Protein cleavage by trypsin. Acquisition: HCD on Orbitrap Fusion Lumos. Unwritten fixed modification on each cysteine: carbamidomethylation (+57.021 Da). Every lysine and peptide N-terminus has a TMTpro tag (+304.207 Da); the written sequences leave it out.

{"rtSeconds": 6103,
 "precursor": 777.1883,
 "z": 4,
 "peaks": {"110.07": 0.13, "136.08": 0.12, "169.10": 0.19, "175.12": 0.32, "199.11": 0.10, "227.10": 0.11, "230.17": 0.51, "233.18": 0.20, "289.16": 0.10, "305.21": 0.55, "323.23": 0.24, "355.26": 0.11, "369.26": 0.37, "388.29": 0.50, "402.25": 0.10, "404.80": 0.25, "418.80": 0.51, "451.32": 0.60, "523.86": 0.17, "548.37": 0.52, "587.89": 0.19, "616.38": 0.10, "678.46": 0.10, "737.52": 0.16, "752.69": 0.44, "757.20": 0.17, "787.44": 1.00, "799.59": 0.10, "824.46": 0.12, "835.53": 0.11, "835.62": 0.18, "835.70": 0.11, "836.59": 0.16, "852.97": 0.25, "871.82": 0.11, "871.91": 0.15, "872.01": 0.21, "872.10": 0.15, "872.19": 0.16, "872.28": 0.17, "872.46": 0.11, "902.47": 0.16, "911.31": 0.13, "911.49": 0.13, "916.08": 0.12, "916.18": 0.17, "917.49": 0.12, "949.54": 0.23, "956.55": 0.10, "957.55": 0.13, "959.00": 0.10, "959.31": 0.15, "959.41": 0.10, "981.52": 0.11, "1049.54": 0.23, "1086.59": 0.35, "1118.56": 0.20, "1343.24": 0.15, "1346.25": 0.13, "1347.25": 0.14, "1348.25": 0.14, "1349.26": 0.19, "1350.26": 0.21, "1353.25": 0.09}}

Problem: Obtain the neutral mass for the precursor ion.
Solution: The m/z less the proton mass (1.00728), all multiplied by 4, is 3104.724 Da.

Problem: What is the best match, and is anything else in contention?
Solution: KVPLQEGPKS(ph)FDGNTLLNR
How sure: 0.99

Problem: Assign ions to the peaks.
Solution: 175.12 [y1] | 289.16 [y2] | 402.25 [y3] | 616.38 [y5] | 787.44 [y7] | 902.47 [y8] | 1049.54 [y9] | 737.52 [b1] | 369.26 [b1^2+] | 836.59 [b2] | 418.80 [b2^2+] | 523.86 [b4^2+] | 587.89 [b5^2+] | 1118.56 [y10-98] | 824.46 [y12-98^2+] | 852.97 [y13-98^2+] | 917.49 [y14-98^2+] | 981.52 [y15-98^2+] | 1086.59 [y17-98^2+] | 752.69 [prec-98^4+] | 305.21 [intact tag]